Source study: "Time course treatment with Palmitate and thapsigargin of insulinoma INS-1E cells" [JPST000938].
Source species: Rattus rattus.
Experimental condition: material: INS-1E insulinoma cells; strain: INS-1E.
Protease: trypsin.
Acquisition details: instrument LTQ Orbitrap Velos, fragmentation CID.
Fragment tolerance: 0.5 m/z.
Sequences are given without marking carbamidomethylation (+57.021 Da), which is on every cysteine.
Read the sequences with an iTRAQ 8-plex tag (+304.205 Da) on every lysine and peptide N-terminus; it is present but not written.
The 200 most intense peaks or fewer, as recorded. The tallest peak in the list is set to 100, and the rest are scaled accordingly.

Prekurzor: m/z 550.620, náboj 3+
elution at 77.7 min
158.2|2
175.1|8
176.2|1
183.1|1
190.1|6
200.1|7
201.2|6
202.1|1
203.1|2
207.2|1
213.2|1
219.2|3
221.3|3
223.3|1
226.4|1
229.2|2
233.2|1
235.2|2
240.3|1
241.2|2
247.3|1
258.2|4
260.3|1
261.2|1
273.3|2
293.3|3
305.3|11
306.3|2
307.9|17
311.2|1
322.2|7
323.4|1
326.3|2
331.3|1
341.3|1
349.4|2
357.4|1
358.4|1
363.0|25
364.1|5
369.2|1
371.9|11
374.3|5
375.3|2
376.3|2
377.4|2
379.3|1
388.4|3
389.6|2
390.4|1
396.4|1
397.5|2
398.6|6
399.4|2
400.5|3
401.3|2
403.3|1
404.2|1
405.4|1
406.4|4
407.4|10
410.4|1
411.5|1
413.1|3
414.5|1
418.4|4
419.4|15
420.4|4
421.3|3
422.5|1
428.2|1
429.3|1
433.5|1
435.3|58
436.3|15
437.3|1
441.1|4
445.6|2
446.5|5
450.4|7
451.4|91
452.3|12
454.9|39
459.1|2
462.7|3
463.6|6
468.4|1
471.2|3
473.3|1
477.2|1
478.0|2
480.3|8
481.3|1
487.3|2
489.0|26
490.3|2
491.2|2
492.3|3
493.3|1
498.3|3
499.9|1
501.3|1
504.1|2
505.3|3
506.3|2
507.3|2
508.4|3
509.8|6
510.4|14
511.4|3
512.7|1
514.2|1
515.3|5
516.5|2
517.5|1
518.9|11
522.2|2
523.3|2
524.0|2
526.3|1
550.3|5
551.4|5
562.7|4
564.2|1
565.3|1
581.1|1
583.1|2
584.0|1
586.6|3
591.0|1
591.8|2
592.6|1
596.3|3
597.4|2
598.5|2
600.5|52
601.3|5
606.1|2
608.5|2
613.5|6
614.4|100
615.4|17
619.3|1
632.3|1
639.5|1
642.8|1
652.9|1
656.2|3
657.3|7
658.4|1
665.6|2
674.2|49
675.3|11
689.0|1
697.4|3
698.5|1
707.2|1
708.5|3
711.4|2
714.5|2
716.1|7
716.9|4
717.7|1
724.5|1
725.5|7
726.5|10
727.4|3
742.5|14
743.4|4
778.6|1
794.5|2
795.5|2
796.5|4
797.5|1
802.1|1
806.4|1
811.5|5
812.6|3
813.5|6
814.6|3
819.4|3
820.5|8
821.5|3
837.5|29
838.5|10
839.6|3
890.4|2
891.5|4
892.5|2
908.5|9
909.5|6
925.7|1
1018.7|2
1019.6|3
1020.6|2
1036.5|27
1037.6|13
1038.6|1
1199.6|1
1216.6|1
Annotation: 307.9 (y2(2+)); 371.9 (y4(2+)); 407.4 (y5(2+)); 419.4 (b6(2+)); 435.3 (y6(2+)); 451.4 (y1); 452.3 (y1 isotope); 454.9 (b7(2+)); 491.2 (b2); 518.9 (b9(2+)); 596.3 (y2-H2O); 597.4 (y2-H2O isotope); 600.5 (b10(2+)); 614.4 (y2); 615.4 (y2 isotope); 742.5 (y4); 743.4 (y4 isotope); 813.5 (y5); 814.6 (y5 isotope); 837.5 (b6); 838.5 (b6 isotope); 908.5 (b7); 909.5 (b7 isotope); 1036.5 (b9); 1037.6 (b9 isotope)
Suggested sequence: GESMAGAAGM(+31.99)K
Certainty: highly likely
Formula: C53[13C]14H116N18[15N]2O23S2
Calculated mass: 1648.8374 Da
Intensity explained: 50%
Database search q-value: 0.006
Protein: Kinesin light chain 3 (Klc3, Q68G30)
Position in protein: 453-463